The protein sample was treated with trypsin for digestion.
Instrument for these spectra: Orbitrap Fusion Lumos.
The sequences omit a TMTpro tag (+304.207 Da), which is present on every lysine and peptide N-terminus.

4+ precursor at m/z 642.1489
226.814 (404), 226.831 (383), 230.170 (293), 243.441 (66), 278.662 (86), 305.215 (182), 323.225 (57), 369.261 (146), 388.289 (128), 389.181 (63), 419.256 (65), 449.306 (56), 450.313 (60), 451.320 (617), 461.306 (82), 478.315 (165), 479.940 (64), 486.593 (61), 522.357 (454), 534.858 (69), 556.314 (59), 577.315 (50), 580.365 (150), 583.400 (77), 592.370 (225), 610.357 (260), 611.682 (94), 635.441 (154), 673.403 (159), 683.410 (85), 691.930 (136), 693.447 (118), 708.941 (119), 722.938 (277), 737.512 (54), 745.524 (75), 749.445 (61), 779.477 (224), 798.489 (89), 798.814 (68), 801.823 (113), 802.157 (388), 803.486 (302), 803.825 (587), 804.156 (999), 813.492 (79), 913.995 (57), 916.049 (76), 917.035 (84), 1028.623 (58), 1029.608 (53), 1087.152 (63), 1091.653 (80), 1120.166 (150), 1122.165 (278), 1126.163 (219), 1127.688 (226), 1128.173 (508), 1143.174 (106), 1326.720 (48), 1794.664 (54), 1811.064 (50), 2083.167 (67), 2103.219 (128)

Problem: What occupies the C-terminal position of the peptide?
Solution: Lysine, symbol K.

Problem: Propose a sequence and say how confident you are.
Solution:
- KFAIDQEKLEK | 99%

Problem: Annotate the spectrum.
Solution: {"305.22": "intact tag", "369.26": "b1^2+", "451.32": "y1", "478.32": "b3^2+", "534.86": "b4^2+", "580.37": "y2", "592.37": "b5^2+", "610.36": "y10^3+", "683.41": "y6-NH3^2+", "691.93": "y6^2+", "693.45": "y3", "737.51": "b1", "749.45": "y7^2+", "1811.06": "y10-H2O"}

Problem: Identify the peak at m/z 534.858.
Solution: The ion b4^2+ gives the peak at m/z 534.858; it corresponds to the first 4 residues (KFAI), charge 2+.

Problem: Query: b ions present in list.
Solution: b1, b3, b4 and b5.

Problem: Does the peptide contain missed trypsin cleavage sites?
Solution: 2 left uncut: after K1 and K8.